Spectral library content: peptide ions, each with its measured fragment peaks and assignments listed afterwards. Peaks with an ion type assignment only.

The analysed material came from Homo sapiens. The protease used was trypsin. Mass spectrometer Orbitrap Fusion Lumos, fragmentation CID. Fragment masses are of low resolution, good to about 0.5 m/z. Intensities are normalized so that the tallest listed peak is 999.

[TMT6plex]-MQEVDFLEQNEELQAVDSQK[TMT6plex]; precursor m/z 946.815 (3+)
376.3 120 y1
504.4 73 y2
591.4 111 y3
618.4 30 b3
706.5 332 y4
707.5 25 y4 isotope
717.4 66 b4
732.5 38 b10++
787.6 56 y5-H2O
797.0 145 b11++
805.6 198 y5
806.6 31 y5 isotope
832.5 41 b5
852.5 34 b12-H2O++
858.5 32 y6-H2O
861.5 71 b12++
876.6 189 y6
877.4 31 y6 isotope
918.1 76 b13++
979.6 84 b6
982.0 31 b14++
987.6 36 y7-NH3
1004.6 96 y7
1005.6 28 y7 isotope
1017.6 999 b15++
1067.3 278 b16++
1092.6 175 b7
1093.6 49 b7 isotope
1115.6 31 b17-H2O++
1117.8 44 y8
1168.2 153 b18++
1221.7 129 b8
1222.8 41 b8 isotope
1232.3 81 b19++
1246.7 39 y9
1349.7 117 b9
1350.7 27 b9 isotope
1463.8 34 b10
1592.8 40 b11
1721.9 32 b12
1834.9 47 b13
Estimated confidence: 0.99

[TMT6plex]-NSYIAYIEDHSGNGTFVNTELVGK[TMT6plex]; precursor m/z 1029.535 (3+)
433.3 999 y2
532.5 463 y3
645.4 443 y4
707.5 284 b4
718.6 330 b10++
762.0 525 b11++
774.6 305 y5
778.5 544 b5
847.7 368 b13++
875.7 551 y6
894.9 329 y15++
926.7 456 b15++
941.6 695 b6
942.6 289 b6 isotope
952.9 344 y16++
989.6 955 y7
1000.5 664 b16++
1049.8 431 b17++
1054.6 505 b7
1088.7 595 y8
1089.7 413 y8 isotope
1106.8 670 b18++
1157.5 277 b19++
1183.7 522 b8
1184.7 354 b8 isotope
1222.1 763 b20++
1235.9 685 y9
1236.7 359 y9 isotope
1238.2 267 y21-H2O++
1269.6 311 b21-H2O++ or b21-NH3++
1278.0 250 b21++
1298.7 922 b9
1299.7 695 b9 isotope
1393.8 307 y11
1394.8 287 y11 isotope
1435.6 252 b10
1564.9 384 y13
1565.9 320 y13 isotope
1652.0 338 y14
1652.9 280 y14 isotope
Estimated confidence: 0.99

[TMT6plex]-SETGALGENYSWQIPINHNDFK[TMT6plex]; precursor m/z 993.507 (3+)
376.3 96 y1
502.5 57 y6++
523.4 186 y2
524.4 53 y2 isotope
607.4 318 y8++
626.6 234 b10++
638.5 69 y3
664.2 101 y9++
670.0 52 b11++
675.4 126 b5
752.4 139 y4
788.5 201 b6
789.5 66 b6 isotope
845.5 56 b7
883.8 179 b14++
889.5 109 y5
890.5 56 y5 isotope
974.6 136 b8
1003.6 67 y6
1088.6 113 b9
1089.7 72 b9 isotope
1196.7 129 y8-NH3
1197.7 83 y8-NH3 isotope
1213.7 999 y8
1214.8 760 y8 isotope
1229.0 190 b20++
1251.7 172 b10
1252.7 137 b10 isotope
1320.7 148 b11-H2O
1321.7 100 b11-H2O isotope
1326.8 81 y9
1327.8 85 y9 isotope
1338.7 178 b11
1339.7 118 b11 isotope
1524.8 68 b12
1525.8 62 b12 isotope
1652.8 89 b13
1765.9 216 b14
1766.9 273 b14 isotope
Estimated confidence: 0.99